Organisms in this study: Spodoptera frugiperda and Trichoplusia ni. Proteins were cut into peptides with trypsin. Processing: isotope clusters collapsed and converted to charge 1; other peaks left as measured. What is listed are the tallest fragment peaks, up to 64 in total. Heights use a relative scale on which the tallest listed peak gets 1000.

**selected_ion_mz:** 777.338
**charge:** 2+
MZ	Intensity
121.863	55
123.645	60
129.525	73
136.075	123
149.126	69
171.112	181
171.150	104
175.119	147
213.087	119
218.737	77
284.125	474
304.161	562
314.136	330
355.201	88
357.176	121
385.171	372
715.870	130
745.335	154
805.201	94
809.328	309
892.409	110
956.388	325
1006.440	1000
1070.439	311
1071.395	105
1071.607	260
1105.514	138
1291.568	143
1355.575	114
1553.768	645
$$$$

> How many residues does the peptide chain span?
Length: 13 residues.

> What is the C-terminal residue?
That is arginine (R).

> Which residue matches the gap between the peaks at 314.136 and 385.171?
A residue mass of 71.037, that of alanine (A), matches the observed gap of 71.035.

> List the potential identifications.
TPDAVNFWM(+15.99)GDER
Est. probability: 0.99

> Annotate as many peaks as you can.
{"1006.440": "y8-CH4SO", "304.161": "y2", "284.125": "int PDA", "385.171": "b4", "314.136": "b3", "956.388": "y7", "1070.439": "y8", "809.328": "y6", "171.112": "a2", "745.335": "precursor-CH4SO 2+", "175.119": "y1", "1291.568": "y11-CH4SO", "1105.514": "y9-CH4SO", "357.176": "a4", "1355.575": "y11"}

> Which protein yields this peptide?
Uncharacterized protein LOC113494218 (LOC113494218, A0A7E5VIW9, Trichoplusia ni), residues 419 to 431.

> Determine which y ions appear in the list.
y1, y2, y6, y7, y8 and y11.

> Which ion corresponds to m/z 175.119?
You are looking at y1 at m/z 175.119, which corresponds to the last residue (R), charge 1+.